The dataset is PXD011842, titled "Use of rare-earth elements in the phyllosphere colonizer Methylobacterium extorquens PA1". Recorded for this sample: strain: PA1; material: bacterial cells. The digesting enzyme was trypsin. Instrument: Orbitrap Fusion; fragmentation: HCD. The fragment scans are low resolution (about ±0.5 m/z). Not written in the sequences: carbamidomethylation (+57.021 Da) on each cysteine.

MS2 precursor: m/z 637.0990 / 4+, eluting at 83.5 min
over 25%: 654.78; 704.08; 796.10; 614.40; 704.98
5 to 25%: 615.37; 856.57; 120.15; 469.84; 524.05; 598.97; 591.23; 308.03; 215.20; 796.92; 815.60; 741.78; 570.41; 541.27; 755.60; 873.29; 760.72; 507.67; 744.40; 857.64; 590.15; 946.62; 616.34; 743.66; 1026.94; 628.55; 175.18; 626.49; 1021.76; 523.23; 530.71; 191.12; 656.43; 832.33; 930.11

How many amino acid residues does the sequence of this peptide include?
Residues: 23.

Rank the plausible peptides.
RVEVGDHVTADQVLAVLEPLTQR [0.99]

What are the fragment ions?
y_1 +R 175.18 | y_5 614.40 | y_5²⁺ 308.03 | y_6 +E 743.66 | y_7 +L 856.57 | y_10²⁺ +LAV 570.41 | y_13²⁺ +DQV 741.78 | b_5 541.27 | b_6 +D 656.43 | b_11²⁺ 590.15 | b_12²⁺ +Q 654.78 | b_13²⁺ +V 704.08 | b_13³⁺ 469.84 | b_14²⁺ +L 760.72 | b_14³⁺ 507.67 | b_15²⁺ +A 796.10 | b_5-H2O 523.23 | y_7+i 857.64

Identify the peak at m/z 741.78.
The peak at m/z 741.78 is y_13²⁺: the last 13 residues (DQVLAVLEPLTQR), charge 2+.

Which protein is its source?
RND efflux transporter, MFP subunit (cliA, A0A2N9AKB4), residues 88 to 110 (shared; other genes: 2).

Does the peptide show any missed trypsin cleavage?
Count: 1. Location: after R1.